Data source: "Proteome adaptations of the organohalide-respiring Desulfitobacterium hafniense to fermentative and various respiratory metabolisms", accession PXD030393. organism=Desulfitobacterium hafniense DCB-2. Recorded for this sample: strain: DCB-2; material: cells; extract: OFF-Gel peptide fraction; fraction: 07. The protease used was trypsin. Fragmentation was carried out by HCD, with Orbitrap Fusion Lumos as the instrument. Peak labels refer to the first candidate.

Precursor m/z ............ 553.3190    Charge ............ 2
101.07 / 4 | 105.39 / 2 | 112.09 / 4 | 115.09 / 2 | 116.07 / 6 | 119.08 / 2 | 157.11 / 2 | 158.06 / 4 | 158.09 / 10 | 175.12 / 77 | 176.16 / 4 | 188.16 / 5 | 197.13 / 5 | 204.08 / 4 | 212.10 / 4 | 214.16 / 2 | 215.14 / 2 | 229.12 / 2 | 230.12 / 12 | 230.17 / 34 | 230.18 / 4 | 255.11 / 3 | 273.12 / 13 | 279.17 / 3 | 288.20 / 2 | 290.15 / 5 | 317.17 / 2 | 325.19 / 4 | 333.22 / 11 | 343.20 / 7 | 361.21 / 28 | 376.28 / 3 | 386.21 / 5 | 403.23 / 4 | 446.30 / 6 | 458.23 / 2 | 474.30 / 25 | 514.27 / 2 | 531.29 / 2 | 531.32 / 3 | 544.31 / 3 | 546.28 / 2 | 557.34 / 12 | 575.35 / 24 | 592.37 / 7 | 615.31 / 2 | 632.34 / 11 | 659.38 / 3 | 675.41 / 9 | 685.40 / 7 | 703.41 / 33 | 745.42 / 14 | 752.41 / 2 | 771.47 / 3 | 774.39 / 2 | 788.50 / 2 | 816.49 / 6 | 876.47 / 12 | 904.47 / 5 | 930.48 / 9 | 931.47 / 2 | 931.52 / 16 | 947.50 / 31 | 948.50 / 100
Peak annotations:
m/z 175.12: y1
m/z 290.15: y2
m/z 403.23: y3
m/z 531.29: y4
m/z 632.34: y5
m/z 745.42: y6
m/z 361.21: b1
m/z 474.30: b2
m/z 575.35: b3
m/z 703.41: b4
m/z 816.49: b5
m/z 931.52: b6
m/z 157.11: y1-18
m/z 158.09: y1-17
m/z 273.12: y2-17
m/z 386.21: y3-17
m/z 514.27: y4-17
m/z 615.31: y5-17
m/z 557.34: b3-18
m/z 685.40: b4-18
m/z 333.22: a1
m/z 446.30: a2
m/z 675.41: a4
m/z 788.50: a5
m/z 544.31: prec-18^2
m/z 197.13: internal IT-18
m/z 212.10: internal TQ-18
m/z 215.14: internal IT
m/z 229.12: internal ID
m/z 230.12: internal TQ
m/z 325.19: internal ITQ-18
m/z 343.20: internal ITQ
m/z 458.23: internal TQID
m/z 101.07: immonium Q
m/z 112.09: immonium R-17
m/z 230.17: intact tag
Best hit: (tmt)-MITQIDR
Match probability: 0.99
Alternatives: -
Molecular formula: C44[13C]4H85N12[15N]O14S
Matched intensity: 64%
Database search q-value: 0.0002
Residues the ladder does not order: none